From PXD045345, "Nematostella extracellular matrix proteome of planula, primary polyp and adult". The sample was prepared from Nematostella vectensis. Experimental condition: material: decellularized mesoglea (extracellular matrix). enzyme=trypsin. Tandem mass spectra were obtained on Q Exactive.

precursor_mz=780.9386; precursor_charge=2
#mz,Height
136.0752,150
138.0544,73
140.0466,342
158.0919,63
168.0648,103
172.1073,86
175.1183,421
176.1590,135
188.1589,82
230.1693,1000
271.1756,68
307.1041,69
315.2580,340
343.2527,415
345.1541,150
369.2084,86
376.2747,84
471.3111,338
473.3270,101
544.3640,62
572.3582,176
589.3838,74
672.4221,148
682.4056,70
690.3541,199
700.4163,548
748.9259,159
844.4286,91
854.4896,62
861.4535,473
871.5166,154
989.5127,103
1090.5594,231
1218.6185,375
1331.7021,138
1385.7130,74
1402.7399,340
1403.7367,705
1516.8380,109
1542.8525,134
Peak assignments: 158.09 (y1-NH3+); 175.12 (y1+); 230.17 (whole tag); 271.18 (y2-NH3+); 315.26 (a1+); 343.25 (b1+); 345.15 (internal PGW[Trp->Kynurenin]); 471.31 (b2+); 544.36 (a3+); 572.36 (b3+); 672.42 (a4+); 682.41 (b4-H2O+); 690.35 (y6-NH3+); 700.42 (b4+); 844.43 (y8-NH3+); 854.49 (b6+); 861.45 (y8+); 989.51 (y9+); 1090.56 (y10+); 1218.62 (y11+)
Leading candidate: [TMT6plex]-IQTQPGW[Trp->Kynurenin]AGTLR
Probability: 85%
Next best: none found
Monoisotopic mass: 1559.8623 Da | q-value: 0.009 | Protein: Phosphate carrier protein, mitochondrial (NEMVEDRAFT_v1g194342, A7SWV8) | Position in protein: 180-191 | Taxon: Nematostella vectensis